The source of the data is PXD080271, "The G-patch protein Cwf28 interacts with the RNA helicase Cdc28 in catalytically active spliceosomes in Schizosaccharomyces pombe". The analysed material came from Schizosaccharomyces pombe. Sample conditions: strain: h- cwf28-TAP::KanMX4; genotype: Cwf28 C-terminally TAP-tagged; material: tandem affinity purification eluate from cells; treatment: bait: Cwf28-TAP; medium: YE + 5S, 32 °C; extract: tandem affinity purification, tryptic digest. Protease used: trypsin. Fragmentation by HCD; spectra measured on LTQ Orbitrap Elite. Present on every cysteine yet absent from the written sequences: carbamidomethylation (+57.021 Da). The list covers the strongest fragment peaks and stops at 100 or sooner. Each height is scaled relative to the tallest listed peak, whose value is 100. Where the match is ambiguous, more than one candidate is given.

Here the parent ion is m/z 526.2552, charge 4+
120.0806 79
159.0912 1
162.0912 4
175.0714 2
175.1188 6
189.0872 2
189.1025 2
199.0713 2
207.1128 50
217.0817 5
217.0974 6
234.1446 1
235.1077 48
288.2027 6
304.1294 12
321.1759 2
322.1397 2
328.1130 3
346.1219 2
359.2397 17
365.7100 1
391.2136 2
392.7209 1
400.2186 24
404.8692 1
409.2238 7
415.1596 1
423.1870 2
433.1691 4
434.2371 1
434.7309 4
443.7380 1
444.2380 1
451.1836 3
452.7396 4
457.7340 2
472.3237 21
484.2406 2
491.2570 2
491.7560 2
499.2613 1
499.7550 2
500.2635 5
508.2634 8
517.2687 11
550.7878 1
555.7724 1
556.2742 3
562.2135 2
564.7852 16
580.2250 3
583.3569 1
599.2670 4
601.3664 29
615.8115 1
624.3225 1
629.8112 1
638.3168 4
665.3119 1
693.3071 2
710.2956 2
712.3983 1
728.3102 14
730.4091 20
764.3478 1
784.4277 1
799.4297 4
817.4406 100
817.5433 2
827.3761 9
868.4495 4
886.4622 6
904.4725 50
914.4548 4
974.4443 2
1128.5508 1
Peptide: RKDLEAATNEFVEDYSSK
Est. probability: 99%
Alternatives: none close
Mods: none; Molecular formula: C90H140N24O34; Error: -2.2 ppm; Share of listed intensity explained: 24%; Taxon: Schizosaccharomyces pombe
Annotation:
120.0806  imm(F)
234.1446  y2
321.1759  y3
392.7209  b7 2+
434.2371  b8-H2O 2+
434.7309  b8-NH3 2+
484.2406  y4
491.2570  b9-H2O 2+
491.7560  b9-NH3 2+
500.2635  b9 2+
555.7724  b10-H2O 2+
556.2742  b10-NH3 2+
564.7852  b10 2+
599.2670  y5
629.8112  b11-NH3 2+
638.3168  b11 2+
710.2956  y6-H2O
728.3102  y6
784.4277  b7
827.3761  y7
868.4495  b8-NH3
974.4443  y8
1128.5508  b10
Likely co-fragmented peptide: FSSEELALR, 2+, precursor 526.27. Ions: y1 175.1188, b2 235.1077, y2 288.2027, b3 322.1397, y3 359.2397, b4 451.1836, y4 472.3237, b5 580.2250, y5 601.3664, b6 693.3071, y6 730.4091, b7 764.3478, y7 817.4406, y8 904.4725